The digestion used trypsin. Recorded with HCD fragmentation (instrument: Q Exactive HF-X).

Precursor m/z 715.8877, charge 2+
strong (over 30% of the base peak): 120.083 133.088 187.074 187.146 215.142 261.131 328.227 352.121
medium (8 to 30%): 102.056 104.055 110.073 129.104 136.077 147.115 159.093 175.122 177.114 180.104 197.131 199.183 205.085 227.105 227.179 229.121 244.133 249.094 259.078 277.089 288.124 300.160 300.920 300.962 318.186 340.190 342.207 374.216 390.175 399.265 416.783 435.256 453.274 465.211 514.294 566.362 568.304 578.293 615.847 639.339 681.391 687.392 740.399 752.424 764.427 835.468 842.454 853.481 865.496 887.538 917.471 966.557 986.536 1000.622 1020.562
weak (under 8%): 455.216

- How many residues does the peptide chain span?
  Its length is 13 residues.

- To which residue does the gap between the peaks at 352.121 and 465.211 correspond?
  Gap of 113.090 observed, consistent with residue mass 113.084 for leucine or isoleucine (L/I).

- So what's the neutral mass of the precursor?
  Neutral mass: 1429.761 Da; formula: (m/z − 1.00728) × 2.

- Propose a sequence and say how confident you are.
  {"TLLADPELLLM[Oxidation]EG": 0.99}

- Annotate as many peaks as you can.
  * 102.056 = immonium E
* 104.055 = immonium M
* 187.074 = y2-H2O
* 187.146 = a2
* 197.131 = b2-H2O
* 205.085 = y2
* 215.142 = b2
* 288.124 = y3-CH4SO
* 300.160 = int LAD
* 328.227 = b3
* 340.190 = int PEL
* 352.121 = y3
* 374.216 = int LLM[Oxidation]
* 390.175 = int LM[Oxidation]E
* 399.265 = b4
* 453.274 = int PELL
* 455.216 = int DPEL
* 465.211 = y4
* 514.294 = b5
* 566.362 = int PELLL
* 578.293 = y5
* 740.399 = b7
* 835.468 = b8-H2O
* 853.481 = b8
* 917.471 = y8
* 966.557 = b9